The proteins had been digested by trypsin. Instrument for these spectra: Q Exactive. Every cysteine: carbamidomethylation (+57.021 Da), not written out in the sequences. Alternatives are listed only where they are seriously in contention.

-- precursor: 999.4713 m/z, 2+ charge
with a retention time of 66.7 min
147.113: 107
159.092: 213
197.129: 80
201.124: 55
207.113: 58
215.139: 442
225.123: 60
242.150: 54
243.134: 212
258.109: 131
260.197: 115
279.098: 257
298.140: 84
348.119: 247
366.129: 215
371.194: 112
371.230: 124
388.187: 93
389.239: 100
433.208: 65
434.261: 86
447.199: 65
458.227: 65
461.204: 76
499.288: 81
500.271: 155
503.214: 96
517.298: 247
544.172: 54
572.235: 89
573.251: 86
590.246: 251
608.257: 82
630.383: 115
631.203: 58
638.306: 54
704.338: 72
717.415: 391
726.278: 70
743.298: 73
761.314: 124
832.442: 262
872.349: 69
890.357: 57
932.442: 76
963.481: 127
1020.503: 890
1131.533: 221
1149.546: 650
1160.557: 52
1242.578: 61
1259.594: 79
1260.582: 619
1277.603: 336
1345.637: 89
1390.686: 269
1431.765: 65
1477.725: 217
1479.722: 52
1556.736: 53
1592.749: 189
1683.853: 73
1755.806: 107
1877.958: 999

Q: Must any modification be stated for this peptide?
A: Modifications to report: none.

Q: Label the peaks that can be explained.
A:
m/z 147.113: y1
m/z 260.197: y2
m/z 389.239: y3
m/z 517.298: y4
m/z 630.383: y5
m/z 717.415: y6
m/z 832.442: y7
m/z 963.481: y8
m/z 1020.503: y9
m/z 1149.546: y10
m/z 1277.603: y11
m/z 1390.686: y12
m/z 1477.725: y13
m/z 1592.749: y14
m/z 1755.806: y15
m/z 243.134: b2
m/z 608.257: b5
m/z 371.230: y3-18
m/z 499.288: y4-18
m/z 500.271: y4-17
m/z 1131.533: y10-18
m/z 1259.594: y11-18
m/z 1260.582: y11-17
m/z 225.123: b2-18
m/z 388.187: b3-18
m/z 503.214: b4-18
m/z 590.246: b5-18
m/z 215.139: a2
m/z 201.124: internal SL
m/z 242.150: internal LQ
m/z 258.109: internal QE
m/z 279.098: internal YD
m/z 348.119: internal YDS-18
m/z 366.129: internal YDS
m/z 371.194: internal LQE
m/z 458.227: internal SLQE

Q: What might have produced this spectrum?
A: EIYDSLQEGMDSIQEIK
Est. probability: 99%
Looks chimeric with: AYWNDGAQVIPPHDSGIIDEVNAVTSVK/3 at m/z 999.17, with y4 434.261, y14 1431.765, y16 1683.853, y18 1877.958